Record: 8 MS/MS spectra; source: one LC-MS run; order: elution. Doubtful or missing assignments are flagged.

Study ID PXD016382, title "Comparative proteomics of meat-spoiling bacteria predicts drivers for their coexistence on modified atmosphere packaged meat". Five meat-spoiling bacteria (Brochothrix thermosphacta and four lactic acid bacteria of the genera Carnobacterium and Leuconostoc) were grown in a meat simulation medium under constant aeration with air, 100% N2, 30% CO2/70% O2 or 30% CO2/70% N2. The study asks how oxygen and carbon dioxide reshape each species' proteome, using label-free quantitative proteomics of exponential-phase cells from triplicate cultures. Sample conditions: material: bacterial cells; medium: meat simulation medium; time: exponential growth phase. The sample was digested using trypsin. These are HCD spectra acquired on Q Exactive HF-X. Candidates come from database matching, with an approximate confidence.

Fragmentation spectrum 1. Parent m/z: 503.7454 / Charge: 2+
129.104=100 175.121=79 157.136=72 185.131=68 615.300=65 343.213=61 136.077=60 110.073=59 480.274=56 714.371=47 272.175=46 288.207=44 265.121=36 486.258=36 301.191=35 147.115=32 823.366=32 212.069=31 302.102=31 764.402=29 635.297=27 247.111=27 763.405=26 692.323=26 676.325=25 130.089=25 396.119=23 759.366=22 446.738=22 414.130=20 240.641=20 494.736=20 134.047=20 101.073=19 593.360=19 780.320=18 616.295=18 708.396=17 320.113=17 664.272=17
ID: NN(-nh3)SDLHAPR 0.35; or N(-nh3)NSDLHAPR 0.35
Observed mass: 1005.476 Da
Identified fragments for the leading candidate: 110.073: H immonium, 175.121: y1, 212.069: b2, 240.641: y4++, 272.175: y2, 343.213: y3, 396.119: b4-H2O, 414.130: b4, 480.274: y4, 494.736: parent-H2O++, 593.360: y5, 664.272: b6

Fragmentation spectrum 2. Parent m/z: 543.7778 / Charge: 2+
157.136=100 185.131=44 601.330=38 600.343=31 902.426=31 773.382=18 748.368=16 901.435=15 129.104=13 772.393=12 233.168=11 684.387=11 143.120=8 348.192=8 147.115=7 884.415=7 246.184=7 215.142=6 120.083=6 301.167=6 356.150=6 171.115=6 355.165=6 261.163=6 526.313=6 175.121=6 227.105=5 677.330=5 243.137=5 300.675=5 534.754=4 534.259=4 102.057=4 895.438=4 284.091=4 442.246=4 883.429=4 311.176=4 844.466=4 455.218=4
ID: ALEGDPEQ(deam)VK 0.75; or ALEGDPEQVK selected as M+1 0.15
Observed mass: 1085.541 Da
Identified fragments for the leading candidate: 102.057: E immonium, 129.104: y1-H2O, 147.115: y1, 157.136: a2, 185.131: b2, 215.142: int LE-CO, 227.105: int PE, 243.137: int LE, 246.184: y2, 301.167: y5++, 356.150: int PEQ(deam), 455.218: int PEQ(deam)V, 601.330: y5, 773.382: y7, 884.415: y8-H2O, 902.426: y8

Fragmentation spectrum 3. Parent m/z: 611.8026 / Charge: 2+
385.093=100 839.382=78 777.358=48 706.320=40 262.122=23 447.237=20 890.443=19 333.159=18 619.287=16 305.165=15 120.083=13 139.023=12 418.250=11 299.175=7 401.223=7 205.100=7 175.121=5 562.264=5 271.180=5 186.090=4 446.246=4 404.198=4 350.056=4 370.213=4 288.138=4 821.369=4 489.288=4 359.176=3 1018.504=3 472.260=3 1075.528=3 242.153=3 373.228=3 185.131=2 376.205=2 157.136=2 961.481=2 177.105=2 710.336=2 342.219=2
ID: FGGALASGN(deam)NSAR 0.98
Calculated monoisotopic mass: 1221.5738 Da | Intensity explained: 53% | Observed mass: 1221.591 Da | Order not shown by the fragments: N10-A12
Identified fragments: 120.083: F immonium, 157.136: int AL-CO, 175.121: y1, 177.105: a2, 185.131: int AL, 186.090: int GGA, 205.100: b2, 242.153: int GAL, 262.122: b3, 299.175: int GGAL, 305.165: a4, 333.159: b4, 418.250: a5, 446.246: b5, 447.237: y4, 562.264: y5, 619.287: y6, 706.320: y7, 777.358: y8, 890.443: y9, 961.481: y10, 1018.504: y11, 1075.528: y12

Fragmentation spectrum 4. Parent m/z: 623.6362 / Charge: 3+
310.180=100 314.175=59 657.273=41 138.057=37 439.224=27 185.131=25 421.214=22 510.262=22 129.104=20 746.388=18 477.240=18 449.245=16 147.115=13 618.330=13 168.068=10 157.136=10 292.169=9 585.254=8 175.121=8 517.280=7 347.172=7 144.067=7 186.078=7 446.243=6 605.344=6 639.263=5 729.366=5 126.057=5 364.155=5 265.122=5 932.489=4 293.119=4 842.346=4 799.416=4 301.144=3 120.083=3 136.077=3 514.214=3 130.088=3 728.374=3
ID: ALKDNDMM(ox)SVQTAVGDR selected as M+2 0.55; or ALKDNDM(ox)MSVQTAVGDR selected as M+2 0.40
Observed mass: 1867.887 Da (M+2 peak)
Identified fragments for the leading candidate: 157.136: a2, 175.121: y1, 185.131: b2, 347.172: y3, 446.243: y4, 517.280: y5, 618.330: y6, 728.374: y7-H2O, 729.366: y7-NH3, 746.388: y7, 932.489: y9

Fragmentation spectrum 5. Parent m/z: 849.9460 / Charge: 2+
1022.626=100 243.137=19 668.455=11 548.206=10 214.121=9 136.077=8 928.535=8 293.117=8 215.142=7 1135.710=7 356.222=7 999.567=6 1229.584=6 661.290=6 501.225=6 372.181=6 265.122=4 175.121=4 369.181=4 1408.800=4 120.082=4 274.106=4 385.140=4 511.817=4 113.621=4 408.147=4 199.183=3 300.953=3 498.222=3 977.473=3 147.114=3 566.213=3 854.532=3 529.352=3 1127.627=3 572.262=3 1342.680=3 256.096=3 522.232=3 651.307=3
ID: (fo)-TLEEAQAGDNIGALLR 0.80; or T(fo)LEEAQAGDNIGALLR 0.10
Observed mass: 1697.877 Da
Identified fragments for the leading candidate: 175.121: y1, 215.142: a2, 243.137: b2, 372.181: b3, 501.225: b4, 529.352: y5, 572.262: b5, 928.535: y9, 999.567: y10, 1127.627: y11

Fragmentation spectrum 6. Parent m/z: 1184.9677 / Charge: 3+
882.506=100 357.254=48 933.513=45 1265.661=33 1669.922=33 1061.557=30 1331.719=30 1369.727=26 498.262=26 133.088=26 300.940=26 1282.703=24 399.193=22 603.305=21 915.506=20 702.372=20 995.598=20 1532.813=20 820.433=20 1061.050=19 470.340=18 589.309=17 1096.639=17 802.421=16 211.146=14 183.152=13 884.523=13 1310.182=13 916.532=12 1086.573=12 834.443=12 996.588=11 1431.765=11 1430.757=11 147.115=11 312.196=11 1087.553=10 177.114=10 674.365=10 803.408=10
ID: VSGLAQTYIPTAEVPLTNYYSGETLPAEDLPIK selected as M+2 0.80; or VSGLAQTYIPTAEVPLTN(deam)YYSGETLPAEDLPIK selected as M+1 0.05
Observed mass: 3551.881 Da (M+2 peak)
Identified fragments for the leading candidate: 147.115: y1, 183.152: int IP-CO, 211.146: int IP, 312.196: int IPT, 357.254: y3, 399.193: int PTAE, 470.340: y4, 498.262: int PTAEV, 589.309: int PLTNY, 802.421: b8-H2O, 803.408: b8-NH3, 820.433: b8, 882.506: y8, 915.506: b9-H2O, 933.513: b9, 995.598: y9, 1061.050: y19++, 1061.557: y19++ M+1, 1096.639: y10, 1265.661: y12-NH3, 1282.703: y12, 1331.719: b13, 1369.727: y13, 1430.757: b14, 1431.765: b14 M+1, 1532.813: y14

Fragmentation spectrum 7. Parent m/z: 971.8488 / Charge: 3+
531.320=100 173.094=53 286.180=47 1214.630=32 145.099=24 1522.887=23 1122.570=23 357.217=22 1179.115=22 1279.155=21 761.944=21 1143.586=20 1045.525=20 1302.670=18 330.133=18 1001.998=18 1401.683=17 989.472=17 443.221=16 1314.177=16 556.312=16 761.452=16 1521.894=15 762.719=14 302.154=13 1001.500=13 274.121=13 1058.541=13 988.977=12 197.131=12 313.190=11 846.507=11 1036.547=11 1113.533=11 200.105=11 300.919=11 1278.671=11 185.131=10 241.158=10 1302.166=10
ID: TALAQAIELSSAAHDWTNWTTIPSSLK selected as M+1 0.90
Calculated monoisotopic mass: 2911.4716 Da | Intensity explained: 56% | Observed mass: 2912.525 Da (M+1 peak) | Order not shown by the fragments: T1-A2, E8-L9, S10-W19, T20-I22, P23-K27
Identified fragments: 145.099: a2, 173.094: b2, 185.131: int AL, 200.105: int AQ, 286.180: b3, 313.190: int LAQ, 357.217: b4, 531.320: y5, 556.312: b6, 846.507: y8, 1001.500: y18++, 1001.998: y18++ M+1, 1122.570: y20++, 1179.115: y21++, 1214.630: y22++, 1278.671: y23++, 1314.177: y24++

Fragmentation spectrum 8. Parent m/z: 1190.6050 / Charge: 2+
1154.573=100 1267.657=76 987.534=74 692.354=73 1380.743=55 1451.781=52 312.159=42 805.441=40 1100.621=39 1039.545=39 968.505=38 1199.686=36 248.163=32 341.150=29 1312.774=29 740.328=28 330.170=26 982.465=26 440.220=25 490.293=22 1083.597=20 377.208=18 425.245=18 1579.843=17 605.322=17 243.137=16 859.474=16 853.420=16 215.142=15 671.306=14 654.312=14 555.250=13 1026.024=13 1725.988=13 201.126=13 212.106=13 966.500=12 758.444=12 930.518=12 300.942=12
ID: ELSLN(deam)DQQALIDAYISDLETK 0.50; or ELSLNDQ(deam)QALIDAYISDLETK 0.40
Observed mass: 2379.195 Da
Identified fragments for the leading candidate: 201.126: int LS, 215.142: a2, 243.137: b2, 248.163: y2, 312.159: b3-H2O, 330.170: b3, 377.208: y3, 425.245: b4-H2O, 490.293: y4, 605.322: y5, 692.354: y6, 805.441: y7, 968.505: y8, 982.465: b9-H2O, 1026.024: y18++, 1039.545: y9, 1154.573: y10, 1267.657: y11, 1380.743: y12, 1451.781: y13, 1579.843: y14